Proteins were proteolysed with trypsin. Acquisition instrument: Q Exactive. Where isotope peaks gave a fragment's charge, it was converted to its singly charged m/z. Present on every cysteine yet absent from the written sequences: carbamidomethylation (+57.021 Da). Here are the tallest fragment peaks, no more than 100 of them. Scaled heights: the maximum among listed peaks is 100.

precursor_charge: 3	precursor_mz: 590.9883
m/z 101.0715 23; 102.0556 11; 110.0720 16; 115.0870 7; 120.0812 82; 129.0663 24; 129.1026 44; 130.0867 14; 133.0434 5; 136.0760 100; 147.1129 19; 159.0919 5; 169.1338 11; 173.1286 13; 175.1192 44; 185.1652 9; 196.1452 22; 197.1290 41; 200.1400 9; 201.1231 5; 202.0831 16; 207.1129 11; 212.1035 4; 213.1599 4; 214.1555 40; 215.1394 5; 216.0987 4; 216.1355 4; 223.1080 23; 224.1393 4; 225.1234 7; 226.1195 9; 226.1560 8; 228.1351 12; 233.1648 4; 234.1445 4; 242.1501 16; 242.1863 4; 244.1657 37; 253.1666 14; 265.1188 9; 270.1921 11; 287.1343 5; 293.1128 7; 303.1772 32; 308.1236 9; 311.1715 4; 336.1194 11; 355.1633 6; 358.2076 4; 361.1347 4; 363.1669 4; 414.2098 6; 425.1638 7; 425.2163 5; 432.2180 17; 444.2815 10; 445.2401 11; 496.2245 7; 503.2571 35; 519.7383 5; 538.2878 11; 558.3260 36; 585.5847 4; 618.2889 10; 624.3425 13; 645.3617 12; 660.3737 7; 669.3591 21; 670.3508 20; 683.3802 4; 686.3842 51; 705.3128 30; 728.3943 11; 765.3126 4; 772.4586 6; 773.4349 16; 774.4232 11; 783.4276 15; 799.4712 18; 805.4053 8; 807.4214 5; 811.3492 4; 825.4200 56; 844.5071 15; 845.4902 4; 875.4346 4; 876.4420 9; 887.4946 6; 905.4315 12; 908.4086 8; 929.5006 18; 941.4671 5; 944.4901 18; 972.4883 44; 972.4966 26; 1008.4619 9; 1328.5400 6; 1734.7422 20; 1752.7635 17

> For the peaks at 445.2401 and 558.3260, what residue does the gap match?
The separation is 113.0859, consistent with leucine or isoleucine (L/I) at residue mass 113.0841.

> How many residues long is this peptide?
Peptide length = 15 residues.

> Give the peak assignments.
147.1129 is y1; 244.1657 is y2; 358.2076 is y3; 445.2401 is y4; 558.3260 is y5; 686.3842 is y6; 799.4712 is y7; 270.1921 is b2; 624.3425 is b5; 825.4200 is b7; 972.4883 is b8; 129.1026 is y1-H2O; 130.0867 is y1-NH3; 226.1560 is y2-H2O; 669.3591 is y6-NH3; 929.5006 is y8-NH3; 253.1666 is b2-NH3; 175.1192 is b3-H2O^2; 944.4901 is a8; 355.1633 is PQE internal; 503.2571 is NFLQ internal; 101.0715 is imm. Q; 102.0556 is imm. E; 120.0812 is imm. F

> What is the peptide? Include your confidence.
LRPQESNFLQLSNPK 0.99

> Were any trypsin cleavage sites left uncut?
None were missed.

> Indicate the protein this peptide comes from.
Ubiquitin fusion degradation protein, putative (Tb10.6k15.2780, Q38AI5), residues 114 to 128.